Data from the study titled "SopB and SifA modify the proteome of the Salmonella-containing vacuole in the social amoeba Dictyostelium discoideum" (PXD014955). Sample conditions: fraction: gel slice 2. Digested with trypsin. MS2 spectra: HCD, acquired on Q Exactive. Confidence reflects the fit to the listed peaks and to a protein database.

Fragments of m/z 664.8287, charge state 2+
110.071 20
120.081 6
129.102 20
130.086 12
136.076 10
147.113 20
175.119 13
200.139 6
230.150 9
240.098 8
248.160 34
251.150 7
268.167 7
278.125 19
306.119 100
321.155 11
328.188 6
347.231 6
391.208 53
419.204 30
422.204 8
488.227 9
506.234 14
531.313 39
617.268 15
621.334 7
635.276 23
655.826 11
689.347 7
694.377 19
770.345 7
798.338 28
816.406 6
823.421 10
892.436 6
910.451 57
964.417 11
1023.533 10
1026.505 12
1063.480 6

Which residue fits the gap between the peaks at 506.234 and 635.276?
A gap of 129.042 fits glutamate (E), residue mass 129.043.

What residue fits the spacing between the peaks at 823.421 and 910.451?
A residue mass of 87.032, that of serine (S), matches the observed gap of 87.030.

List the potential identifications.
[-17.0265]-QGHISEYPSVTK
Estimated confidence: 99%

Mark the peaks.
* 110.071 = imm H
* 129.102 = y(1)-18
* 130.086 = y(1)-17
* 136.076 = imm Y
* 147.113 = y(1)
* 230.150 = y(2)-18
* 248.160 = y(2)
* 251.150 = HI internal
* 278.125 = a(3)
* 306.119 = b(3)
* 347.231 = y(3)
* 391.208 = a(4)
* 419.204 = b(4)
* 488.227 = b(5)-18
* 506.234 = b(5)
* 531.313 = y(5)
* 617.268 = b(6)-18
* 635.276 = b(6)
* 655.826 = prec-18(2+)
* 694.377 = y(6)
* 770.345 = a(7)
* 798.338 = b(7)
* 823.421 = y(7)
* 892.436 = y(8)-18
* 910.451 = y(8)
* 964.417 = b(9)-18
* 1023.533 = y(9)
* 1063.480 = b(10)-18